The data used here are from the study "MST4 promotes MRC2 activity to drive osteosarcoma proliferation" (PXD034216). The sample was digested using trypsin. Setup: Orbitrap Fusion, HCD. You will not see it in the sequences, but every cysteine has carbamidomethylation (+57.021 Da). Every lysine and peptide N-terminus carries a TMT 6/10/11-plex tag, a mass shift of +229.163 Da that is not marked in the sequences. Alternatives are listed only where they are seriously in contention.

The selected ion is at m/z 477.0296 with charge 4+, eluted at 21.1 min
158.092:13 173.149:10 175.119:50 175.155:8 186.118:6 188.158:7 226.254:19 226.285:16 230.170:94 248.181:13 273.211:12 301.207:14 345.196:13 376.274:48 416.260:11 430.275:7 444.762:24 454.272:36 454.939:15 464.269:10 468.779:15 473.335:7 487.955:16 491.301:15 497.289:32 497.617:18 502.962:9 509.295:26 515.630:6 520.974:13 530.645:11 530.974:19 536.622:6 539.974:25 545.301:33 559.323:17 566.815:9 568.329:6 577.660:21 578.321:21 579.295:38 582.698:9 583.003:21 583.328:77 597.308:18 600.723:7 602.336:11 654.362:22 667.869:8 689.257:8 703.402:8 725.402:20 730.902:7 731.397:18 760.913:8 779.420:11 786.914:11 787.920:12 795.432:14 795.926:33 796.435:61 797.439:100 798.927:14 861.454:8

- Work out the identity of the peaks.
  175.119 y1 | 416.260 y3 | 545.301 y4 | 509.295 y6^2 | 566.815 y7^2 | 602.336 y8^2 | 520.974 y9^3 | 345.196 b1 | 444.762 b4^2 | 454.272 b6^3 | 497.289 b7^3 | 539.974 b8^3 | 577.660 b9^3 | 158.092 y1-17 | 230.170 whole tag

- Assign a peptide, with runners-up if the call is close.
  1. DKADKDEQIR: 99%